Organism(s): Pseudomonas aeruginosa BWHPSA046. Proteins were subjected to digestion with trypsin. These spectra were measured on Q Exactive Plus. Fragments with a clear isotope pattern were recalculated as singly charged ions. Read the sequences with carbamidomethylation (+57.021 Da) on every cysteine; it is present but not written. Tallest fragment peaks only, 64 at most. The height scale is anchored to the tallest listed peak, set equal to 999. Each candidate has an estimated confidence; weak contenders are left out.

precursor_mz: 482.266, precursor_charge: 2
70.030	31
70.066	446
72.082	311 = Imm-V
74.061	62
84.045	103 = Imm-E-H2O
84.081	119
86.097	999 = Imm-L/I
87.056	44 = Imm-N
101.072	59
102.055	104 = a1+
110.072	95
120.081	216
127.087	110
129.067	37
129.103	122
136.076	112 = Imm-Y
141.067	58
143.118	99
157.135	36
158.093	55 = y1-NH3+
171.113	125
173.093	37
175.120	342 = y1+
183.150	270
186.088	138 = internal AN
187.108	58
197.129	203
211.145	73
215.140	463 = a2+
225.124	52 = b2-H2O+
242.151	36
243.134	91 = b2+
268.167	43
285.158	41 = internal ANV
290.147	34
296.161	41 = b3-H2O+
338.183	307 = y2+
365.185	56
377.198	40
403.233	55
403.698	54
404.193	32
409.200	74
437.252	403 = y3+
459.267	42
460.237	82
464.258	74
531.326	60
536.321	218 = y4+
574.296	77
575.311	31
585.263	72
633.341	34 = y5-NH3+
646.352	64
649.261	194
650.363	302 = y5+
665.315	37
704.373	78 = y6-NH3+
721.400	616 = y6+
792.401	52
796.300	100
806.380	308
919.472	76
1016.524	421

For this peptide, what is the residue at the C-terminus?
R, arginine.

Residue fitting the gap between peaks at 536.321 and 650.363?
Gap of 114.042 observed, consistent with residue mass 114.043 for asparagine (N).

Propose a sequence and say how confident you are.
ELANVVYR
Posterior probability: 0.99
Alternative assignments: none close